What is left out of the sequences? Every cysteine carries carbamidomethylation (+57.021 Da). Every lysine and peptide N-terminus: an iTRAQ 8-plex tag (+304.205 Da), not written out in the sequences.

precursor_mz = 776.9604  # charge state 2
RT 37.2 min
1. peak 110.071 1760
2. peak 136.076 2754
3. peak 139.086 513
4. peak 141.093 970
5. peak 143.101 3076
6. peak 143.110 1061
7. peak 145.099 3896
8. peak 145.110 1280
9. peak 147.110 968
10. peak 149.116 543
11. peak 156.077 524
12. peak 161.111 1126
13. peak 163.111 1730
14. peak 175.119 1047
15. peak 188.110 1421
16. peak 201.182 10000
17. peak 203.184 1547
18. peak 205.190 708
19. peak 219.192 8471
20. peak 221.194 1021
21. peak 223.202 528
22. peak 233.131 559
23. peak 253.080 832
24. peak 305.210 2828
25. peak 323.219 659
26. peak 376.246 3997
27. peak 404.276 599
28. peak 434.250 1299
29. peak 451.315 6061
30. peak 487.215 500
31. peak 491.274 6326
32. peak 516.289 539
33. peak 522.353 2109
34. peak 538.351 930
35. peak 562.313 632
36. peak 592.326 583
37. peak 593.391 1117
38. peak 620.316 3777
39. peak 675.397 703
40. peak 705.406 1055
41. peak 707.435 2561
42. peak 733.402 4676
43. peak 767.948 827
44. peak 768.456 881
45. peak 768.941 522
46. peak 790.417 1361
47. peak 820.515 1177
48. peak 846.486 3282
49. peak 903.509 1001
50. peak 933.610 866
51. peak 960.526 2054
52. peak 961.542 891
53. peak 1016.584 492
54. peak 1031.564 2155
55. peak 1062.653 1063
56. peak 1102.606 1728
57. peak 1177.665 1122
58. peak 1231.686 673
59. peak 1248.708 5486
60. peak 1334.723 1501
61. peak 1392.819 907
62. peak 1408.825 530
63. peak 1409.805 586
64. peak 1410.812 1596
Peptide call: ADELINAAK - very strong
Molecular formula: C54[13C]14H117N17[15N]2O21 | Bonds covered: 8 of 8 | Measured neutral mass: 1551.906 Da
Ion assignments: 305.210 tag ion, 376.246 b1, 451.315 y1, 491.274 b2, 522.353 y2, 592.326 a3, 593.391 y3, 620.316 b3, 705.406 a4, 707.435 y4, 733.402 b4, 767.948 p-18(2+), 768.456 p-17(2+), 820.515 y5, 846.486 b5, 933.610 y6, 960.526 b6, 1031.564 b7, 1062.653 y7, 1102.606 b8, 1177.665 y8

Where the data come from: This one is from Penaeus vannamei. Experimental condition: material: hepatopancreas; treatment: white spot syndrome virus infection; time: 12 h post infection. Enzyme used for proteolysis: trypsin. Acquisition was done on Q Exactive HF.